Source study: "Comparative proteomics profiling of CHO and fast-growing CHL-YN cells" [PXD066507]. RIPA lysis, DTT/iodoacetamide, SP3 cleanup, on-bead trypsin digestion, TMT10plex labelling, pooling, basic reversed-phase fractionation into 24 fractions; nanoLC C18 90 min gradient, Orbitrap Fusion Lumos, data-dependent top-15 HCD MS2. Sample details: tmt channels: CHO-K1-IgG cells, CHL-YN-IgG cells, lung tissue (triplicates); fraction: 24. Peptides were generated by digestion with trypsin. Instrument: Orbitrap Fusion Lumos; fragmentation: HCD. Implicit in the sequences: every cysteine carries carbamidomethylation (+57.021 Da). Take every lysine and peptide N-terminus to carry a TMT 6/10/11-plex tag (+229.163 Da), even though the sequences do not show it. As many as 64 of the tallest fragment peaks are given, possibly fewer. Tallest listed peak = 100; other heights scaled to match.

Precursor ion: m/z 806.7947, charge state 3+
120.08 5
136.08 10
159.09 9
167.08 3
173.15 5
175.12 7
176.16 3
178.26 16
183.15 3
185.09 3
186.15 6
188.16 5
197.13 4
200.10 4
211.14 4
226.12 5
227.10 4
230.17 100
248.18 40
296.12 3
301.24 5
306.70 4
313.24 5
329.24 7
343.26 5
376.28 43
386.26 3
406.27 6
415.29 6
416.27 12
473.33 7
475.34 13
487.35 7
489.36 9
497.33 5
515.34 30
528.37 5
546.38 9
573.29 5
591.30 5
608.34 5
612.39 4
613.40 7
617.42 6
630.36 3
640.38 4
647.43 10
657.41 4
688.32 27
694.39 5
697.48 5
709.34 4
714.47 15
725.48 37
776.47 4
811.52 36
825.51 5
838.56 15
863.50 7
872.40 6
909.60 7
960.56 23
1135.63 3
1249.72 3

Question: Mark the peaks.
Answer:
376.28,y1 +K
475.34,y2 +V
546.38,y3 +A
647.43,y4 +T
776.47,y5 +E
863.50,y6 +S
960.56,y7 +P
329.24,b1 +V
416.27,b2 +S
515.34,b3 +V
612.39,b4 +P
725.48,b5 +L
838.56,b6 +I
909.60,b7 +A
528.37,y3-H2O
497.33,b3-H2O
301.24,a1
487.35,a3
697.48,a5
136.08,Y immonium
230.17,cleaved tag

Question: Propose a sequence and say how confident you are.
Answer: VSVPLIAQGNSYPSETAVK [high]

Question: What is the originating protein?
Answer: Laminin subunit gamma-1 (Lamc1, A0A8C2LYC0), residues 602 to 620; the same sequence is also encoded elsewhere (other genes: 1).

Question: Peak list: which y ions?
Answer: y1, y2, y3, y4, y5, y6 and y7.

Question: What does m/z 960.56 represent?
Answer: The ion at m/z 960.56 is y7, corresponding to the last 7 residues (PSETAVK), charge 1+.